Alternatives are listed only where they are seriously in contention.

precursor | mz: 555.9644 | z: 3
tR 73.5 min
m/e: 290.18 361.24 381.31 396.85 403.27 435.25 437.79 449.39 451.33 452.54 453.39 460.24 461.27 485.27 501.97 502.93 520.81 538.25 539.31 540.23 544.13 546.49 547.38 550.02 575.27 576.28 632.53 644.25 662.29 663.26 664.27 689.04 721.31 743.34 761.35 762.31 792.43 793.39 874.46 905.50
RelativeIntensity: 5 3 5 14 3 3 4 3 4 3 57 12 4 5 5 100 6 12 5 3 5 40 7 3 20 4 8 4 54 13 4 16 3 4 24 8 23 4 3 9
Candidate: [+304.2071]-EMVGALVSDGLDR, firm
Modifications: a TMTpro tag on the N-terminus
Chemical formula: C64[13C]7H121N17[15N]2O24S
Monoisotopic mass: 1664.8728 Da
Error: -0.9 ppm
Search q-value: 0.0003
Residues whose order the peaks leave open: E1-V3, D12-R13
Matched peaks:
ion	m/z
y2 +DR	290.18
y3 +L	403.27
y4 +G	460.24
y5 +D	575.27
y6 +S	662.29
y7 +V	761.35
y7++	381.31
y8 +L	874.46
y8++	437.79
y10++ +GA	501.97
b4	721.31
b5 +A	792.43
b5++	396.85
b6 +L	905.50
b6++	453.39
b7++ +V	502.93
b8++ +S	546.49
b11++ +DGL	689.04
y6-H2O	644.25
y7-H2O	743.34
y4 isotope	461.27
y5 isotope	576.28
y6 isotope	663.26
y7 isotope	762.31
b5 isotope	793.39

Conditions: In terms of species, the sample is from Homo sapiens. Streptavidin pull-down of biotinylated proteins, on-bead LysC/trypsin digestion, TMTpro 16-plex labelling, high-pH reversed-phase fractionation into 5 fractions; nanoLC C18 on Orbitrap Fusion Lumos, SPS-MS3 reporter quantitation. Sample details: strain: neuroblastoma cell line expressing inducible ALK-BirA*; material: cells; extract: streptavidin pull-down of biotinylated proteins. Protein digestion was performed with trypsin. Which instrument and fragmentation? Orbitrap Fusion Lumos and CID. Fragments were measured at unit resolution, so match them within 0.5 m/z.